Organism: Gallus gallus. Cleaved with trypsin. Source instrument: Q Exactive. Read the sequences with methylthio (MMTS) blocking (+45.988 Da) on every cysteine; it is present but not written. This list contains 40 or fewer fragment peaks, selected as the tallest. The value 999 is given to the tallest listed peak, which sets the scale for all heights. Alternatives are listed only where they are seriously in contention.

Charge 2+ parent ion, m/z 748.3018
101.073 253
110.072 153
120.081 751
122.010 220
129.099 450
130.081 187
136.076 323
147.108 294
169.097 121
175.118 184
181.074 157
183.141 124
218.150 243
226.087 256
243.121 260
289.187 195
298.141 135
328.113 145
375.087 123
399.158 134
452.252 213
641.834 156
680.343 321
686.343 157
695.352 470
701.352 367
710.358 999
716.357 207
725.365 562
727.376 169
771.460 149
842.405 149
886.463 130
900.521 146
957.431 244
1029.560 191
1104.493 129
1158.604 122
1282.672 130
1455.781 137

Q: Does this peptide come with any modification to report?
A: No.

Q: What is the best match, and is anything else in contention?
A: QNCFDDFQYAAK [99%]

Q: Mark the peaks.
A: 120.081 imm F | 136.076 imm Y | 218.150 y(2) | 289.187 y(3) | 452.252 y(4) | 727.376 y(6) | 842.405 y(7) | 957.431 y(8) | 1104.493 y(9)

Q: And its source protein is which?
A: Prolyl endopeptidase (PREP, A0A8V0YJW4), residues 576 to 587; it is shared, with other genes numbering 1.

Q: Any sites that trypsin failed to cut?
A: There are none.

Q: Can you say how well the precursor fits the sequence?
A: Error in ppm: -1.2 (calculated m/z 748.3027).

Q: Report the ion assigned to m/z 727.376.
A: m/z 727.376 is identified as y(6), representing the last 6 residues (FQYAAK), charge 1+.